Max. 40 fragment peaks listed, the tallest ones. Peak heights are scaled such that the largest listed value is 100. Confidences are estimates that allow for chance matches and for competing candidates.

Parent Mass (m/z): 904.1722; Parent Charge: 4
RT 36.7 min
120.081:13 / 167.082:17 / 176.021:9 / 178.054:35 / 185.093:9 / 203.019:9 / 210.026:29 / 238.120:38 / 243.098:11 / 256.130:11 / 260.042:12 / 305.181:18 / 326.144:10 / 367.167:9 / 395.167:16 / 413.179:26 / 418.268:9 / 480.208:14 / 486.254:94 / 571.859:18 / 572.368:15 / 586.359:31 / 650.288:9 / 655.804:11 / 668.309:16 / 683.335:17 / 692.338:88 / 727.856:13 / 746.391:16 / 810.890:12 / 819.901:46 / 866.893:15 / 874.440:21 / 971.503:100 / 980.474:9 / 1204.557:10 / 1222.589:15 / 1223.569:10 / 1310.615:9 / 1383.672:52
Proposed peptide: no confident match
Measured neutral mass: 3612.660 Da

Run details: The origin of the sample is Homo sapiens. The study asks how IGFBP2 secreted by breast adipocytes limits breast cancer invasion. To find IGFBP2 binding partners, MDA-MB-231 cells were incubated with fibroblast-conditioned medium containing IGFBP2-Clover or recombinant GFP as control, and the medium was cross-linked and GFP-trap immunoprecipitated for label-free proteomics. Sample details: material: conditioned medium; extract: GFP-trap immunoprecipitation after DTBP cross-linking. Enzymatic digestion was performed using trypsin. Instrument: Q Exactive HF, HCD.